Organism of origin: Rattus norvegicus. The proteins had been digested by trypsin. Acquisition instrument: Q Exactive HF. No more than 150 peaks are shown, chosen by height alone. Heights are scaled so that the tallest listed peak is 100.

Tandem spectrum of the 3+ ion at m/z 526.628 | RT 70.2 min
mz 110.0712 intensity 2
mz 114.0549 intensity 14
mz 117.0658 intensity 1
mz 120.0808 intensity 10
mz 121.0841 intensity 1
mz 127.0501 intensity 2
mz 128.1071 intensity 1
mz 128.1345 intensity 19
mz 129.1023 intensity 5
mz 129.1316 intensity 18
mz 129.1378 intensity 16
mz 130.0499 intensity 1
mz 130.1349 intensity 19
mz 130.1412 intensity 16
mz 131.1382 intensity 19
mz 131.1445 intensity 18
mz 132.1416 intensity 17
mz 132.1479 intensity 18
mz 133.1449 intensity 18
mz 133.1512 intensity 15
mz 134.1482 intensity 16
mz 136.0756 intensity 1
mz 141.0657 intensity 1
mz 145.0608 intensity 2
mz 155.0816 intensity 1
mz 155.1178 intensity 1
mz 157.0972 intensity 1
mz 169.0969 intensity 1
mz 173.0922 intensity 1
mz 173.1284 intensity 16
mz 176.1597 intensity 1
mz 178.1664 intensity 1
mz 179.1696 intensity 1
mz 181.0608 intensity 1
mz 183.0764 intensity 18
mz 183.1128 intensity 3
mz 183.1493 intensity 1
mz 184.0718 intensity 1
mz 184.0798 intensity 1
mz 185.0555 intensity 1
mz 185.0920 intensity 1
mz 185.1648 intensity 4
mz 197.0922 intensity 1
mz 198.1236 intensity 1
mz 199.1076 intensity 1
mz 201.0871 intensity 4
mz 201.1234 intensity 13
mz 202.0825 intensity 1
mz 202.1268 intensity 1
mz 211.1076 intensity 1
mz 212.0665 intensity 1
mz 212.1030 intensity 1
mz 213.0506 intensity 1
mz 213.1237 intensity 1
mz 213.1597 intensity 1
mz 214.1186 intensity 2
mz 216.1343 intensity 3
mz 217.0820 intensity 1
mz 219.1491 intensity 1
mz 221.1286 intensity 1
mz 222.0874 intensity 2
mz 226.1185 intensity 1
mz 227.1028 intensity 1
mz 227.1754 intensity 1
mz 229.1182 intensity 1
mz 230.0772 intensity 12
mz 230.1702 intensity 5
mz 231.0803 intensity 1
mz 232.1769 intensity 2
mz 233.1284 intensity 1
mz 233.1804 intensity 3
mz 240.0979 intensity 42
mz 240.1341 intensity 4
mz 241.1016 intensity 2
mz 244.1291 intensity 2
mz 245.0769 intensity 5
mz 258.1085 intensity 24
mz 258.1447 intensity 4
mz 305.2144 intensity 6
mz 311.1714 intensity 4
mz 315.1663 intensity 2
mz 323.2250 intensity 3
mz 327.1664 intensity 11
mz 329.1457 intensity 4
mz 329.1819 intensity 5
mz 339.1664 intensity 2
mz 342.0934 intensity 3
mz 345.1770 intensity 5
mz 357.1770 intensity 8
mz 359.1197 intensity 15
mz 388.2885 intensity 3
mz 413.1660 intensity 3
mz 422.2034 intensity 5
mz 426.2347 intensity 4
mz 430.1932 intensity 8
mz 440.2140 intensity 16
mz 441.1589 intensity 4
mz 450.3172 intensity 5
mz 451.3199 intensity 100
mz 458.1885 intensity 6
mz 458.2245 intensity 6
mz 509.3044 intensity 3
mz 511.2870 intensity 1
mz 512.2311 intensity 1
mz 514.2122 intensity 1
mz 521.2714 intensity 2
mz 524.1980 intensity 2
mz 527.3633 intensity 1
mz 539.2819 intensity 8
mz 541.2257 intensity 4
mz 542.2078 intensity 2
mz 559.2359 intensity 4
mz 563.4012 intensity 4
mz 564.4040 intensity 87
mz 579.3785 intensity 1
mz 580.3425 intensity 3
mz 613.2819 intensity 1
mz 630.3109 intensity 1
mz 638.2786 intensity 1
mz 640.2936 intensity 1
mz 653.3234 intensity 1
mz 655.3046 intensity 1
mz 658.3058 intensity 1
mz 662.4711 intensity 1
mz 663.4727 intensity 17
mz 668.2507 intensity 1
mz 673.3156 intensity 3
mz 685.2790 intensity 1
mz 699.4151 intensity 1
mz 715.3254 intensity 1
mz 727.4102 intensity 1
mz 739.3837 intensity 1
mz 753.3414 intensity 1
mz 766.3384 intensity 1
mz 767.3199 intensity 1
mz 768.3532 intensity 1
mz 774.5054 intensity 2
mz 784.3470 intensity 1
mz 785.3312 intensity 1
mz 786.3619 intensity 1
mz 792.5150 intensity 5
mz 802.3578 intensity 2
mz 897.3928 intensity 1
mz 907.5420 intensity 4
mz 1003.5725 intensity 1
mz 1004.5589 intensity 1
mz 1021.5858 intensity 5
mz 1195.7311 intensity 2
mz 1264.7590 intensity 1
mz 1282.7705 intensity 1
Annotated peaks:
y1 +K(tmtpro)	451.3199
y2 +I	564.4040
y3 +V	663.4727
y4 +E	792.5150
y5 +D	907.5420
y6 +N	1021.5858
b1 +(ac)-A	114.0549
b2 +S	201.0871
b3 +G	258.1085
b4 +V	357.1770
b5 +T	458.2245
b8 +VND	786.3619
y4-H2O	774.5054
y6-H2O	1003.5725
y6-NH3	1004.5589
b2-H2O	183.0764
b3-H2O	240.0979
b4-H2O	339.1664
b5-H2O	440.2140
b6-H2O	539.2819
b7-H2O	653.3234
b8-H2O	768.3532
b9-H2O	897.3928
a2	173.0922
a4	329.1819
internal SG-CO	117.0658
internal SG-H2O	127.0501
internal GV-CO	129.1023
internal SG	145.0608
internal GV	157.0972
internal VT-CO	173.1284
internal VT-H2O	183.1128
internal VI-CO	185.1648
internal VT	201.1234
internal ND-CO	202.0825
internal EV-H2O	211.1076
internal VI	213.1597
internal VN	214.1186
internal DE-CO	217.0820
internal SGV-H2O	226.1185
internal EV	229.1182
internal ND	230.0772
internal GVT-H2O	240.1341
internal SGV	244.1291
internal DE	245.0769
internal GVT	258.1447
internal TVN	315.1663
internal VND	329.1457
internal SGVT	345.1770
internal NDE	359.1197
internal TVND	430.1932
internal VNDE	458.1885
cleaved tag	305.2144
tag reporter	128.1345
tag reporter	129.1316
tag reporter	129.1378
tag reporter	130.1349
tag reporter	130.1412
tag reporter	131.1382
tag reporter	131.1445
tag reporter	132.1416
tag reporter	132.1479
tag reporter	133.1449
tag reporter	133.1512
tag reporter	134.1482
internal VT iso1	202.1268
internal ND iso1	231.0803
b3-H2O iso1	241.1016
Best hit: (ac)-ASGVTVNDEVIK(tmtpro), confident
Modifications: acetylation on the N-terminus and a TMTpro tag on K12 | Theoretical neutral mass: 1576.8633 Da | Intensity explained: 83% | Backbone bonds with an ion: 11 of 11 | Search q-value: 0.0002 | Protein: Cofilin 2, muscle (Predicted), isoform CRA_b (Cfl2, A6HBL2) | Protein positions: 2-13 | Species: Rattus norvegicus | Order taken from the database: none